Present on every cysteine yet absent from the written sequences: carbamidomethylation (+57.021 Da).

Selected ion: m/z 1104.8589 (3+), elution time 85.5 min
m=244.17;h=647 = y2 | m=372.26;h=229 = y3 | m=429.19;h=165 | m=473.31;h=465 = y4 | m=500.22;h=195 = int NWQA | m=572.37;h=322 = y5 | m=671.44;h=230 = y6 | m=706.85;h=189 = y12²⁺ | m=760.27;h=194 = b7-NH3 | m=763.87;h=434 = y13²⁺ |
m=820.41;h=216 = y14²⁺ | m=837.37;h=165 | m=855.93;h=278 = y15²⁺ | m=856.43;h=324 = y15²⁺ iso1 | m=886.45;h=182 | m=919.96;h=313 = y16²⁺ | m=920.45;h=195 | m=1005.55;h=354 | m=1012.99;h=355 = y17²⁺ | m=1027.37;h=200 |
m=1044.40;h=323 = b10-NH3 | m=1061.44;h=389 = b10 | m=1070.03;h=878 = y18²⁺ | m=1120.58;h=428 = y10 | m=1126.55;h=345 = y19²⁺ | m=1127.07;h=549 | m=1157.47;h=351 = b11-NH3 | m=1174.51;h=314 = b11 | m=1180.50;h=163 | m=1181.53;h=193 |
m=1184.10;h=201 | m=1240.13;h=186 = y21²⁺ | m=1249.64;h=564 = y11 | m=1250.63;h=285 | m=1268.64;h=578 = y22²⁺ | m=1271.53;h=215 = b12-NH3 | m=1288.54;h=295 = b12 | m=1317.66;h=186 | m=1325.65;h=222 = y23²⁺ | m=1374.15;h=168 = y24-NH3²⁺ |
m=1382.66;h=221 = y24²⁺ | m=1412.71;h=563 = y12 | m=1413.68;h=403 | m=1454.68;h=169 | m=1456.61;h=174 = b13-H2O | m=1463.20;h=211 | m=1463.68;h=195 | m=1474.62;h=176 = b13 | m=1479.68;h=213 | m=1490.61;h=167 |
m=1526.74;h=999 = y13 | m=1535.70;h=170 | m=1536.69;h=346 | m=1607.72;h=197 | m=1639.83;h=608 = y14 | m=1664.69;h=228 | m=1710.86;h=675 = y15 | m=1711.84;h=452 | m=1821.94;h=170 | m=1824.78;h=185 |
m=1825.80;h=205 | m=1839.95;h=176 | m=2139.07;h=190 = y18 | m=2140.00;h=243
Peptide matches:
1. VSDSCNNGNLINWQALNYEDNGYVVTKPK (0.99)
Chemical formula: C143H218N40O49S | Calculated monoisotopic mass: 3311.5517 Da | Share of listed intensity explained: 67% | Residues the ladder does not order: V1-C5, N9-L10, D20-Y23, P28-K29

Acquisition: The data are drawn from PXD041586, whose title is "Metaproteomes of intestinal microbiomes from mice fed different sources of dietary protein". Conditions of this sample: strain: C57BL/6J; material: feces; treatment: 20% casein protein diet. Enzyme used for proteolysis: trypsin. Fragmentation was carried out by HCD, with Q Exactive HF as the instrument.